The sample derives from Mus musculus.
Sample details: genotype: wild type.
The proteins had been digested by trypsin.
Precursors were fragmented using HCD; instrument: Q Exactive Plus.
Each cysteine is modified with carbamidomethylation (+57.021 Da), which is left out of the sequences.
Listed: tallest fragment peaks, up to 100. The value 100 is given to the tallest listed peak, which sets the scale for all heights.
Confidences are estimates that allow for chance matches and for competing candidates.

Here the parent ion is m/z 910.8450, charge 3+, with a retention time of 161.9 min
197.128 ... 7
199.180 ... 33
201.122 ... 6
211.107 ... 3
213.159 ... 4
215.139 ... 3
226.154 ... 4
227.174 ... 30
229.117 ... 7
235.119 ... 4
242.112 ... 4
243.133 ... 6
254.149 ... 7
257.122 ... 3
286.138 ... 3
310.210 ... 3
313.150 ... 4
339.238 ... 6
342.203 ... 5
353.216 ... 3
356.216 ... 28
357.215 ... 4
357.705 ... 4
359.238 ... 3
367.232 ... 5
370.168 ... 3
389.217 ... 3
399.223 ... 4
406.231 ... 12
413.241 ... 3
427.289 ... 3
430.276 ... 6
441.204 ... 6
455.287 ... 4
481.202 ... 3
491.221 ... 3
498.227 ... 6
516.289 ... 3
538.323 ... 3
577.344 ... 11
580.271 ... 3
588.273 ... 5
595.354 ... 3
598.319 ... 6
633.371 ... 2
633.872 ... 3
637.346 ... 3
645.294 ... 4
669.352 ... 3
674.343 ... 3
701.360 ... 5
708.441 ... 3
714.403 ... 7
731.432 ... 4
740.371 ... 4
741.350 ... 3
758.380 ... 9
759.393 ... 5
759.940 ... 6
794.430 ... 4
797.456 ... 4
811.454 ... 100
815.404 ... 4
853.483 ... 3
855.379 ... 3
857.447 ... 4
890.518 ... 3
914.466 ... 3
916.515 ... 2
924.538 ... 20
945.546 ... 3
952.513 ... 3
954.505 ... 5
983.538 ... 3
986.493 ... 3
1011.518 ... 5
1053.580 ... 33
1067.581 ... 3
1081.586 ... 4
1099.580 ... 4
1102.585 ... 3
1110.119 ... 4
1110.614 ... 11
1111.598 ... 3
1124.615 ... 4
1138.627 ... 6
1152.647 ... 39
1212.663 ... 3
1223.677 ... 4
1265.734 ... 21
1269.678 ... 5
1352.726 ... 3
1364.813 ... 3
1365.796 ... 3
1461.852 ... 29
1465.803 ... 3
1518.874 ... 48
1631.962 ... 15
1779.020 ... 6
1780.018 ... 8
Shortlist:
1. LIEVGPSGAQFLGPVIVEIPHFAALR - 90%
Mods: none; Explained intensity: 79%; Species: Mus musculus; Order not shown by the fragments: P6-Q10, P14-V15, A24-R26
Peak identities:
359.238: y3
430.276: y4
577.344: y5
714.403: y6
357.705: y6(2+)
811.454: y7
406.231: y7(2+)
924.538: y8
1053.580: y9
1152.647: y10
1265.734: y11
633.371: y11(2+)
1461.852: y13
731.432: y13(2+)
1518.874: y14
759.940: y14(2+)
1631.962: y15
1779.020: y16
1110.119: y21(2+)
1138.627: y22(2+)
227.174: b2
356.216: b3
455.287: b4
952.513: b10
1099.580: b11
1212.663: b12
1269.678: b13
1465.803: b15
794.430: y7-NH3
199.180: a2
427.289: a4
197.128: internal-PV
201.122: internal-EV-CO
211.107: internal-EV-H2O
213.159: internal-VI
215.139: internal-IE-CO
229.117: internal-EV
235.119: internal-PH
242.112: internal-GPS
243.133: internal-IE
254.149: internal-VGP
257.122: internal-GAQ
286.138: internal-EVG
310.210: internal-PVI
313.150: internal-PSGA
342.203: internal-IEV
367.232: internal-LGPV
389.217: internal-QFL
399.223: internal-IEVG
538.323: internal-PVIVE
588.273: internal-PSGAQF
637.346: internal-PHFAAL
633.872: y11(2+)+i
1110.614: y21(2+)+i
1780.018: y16+i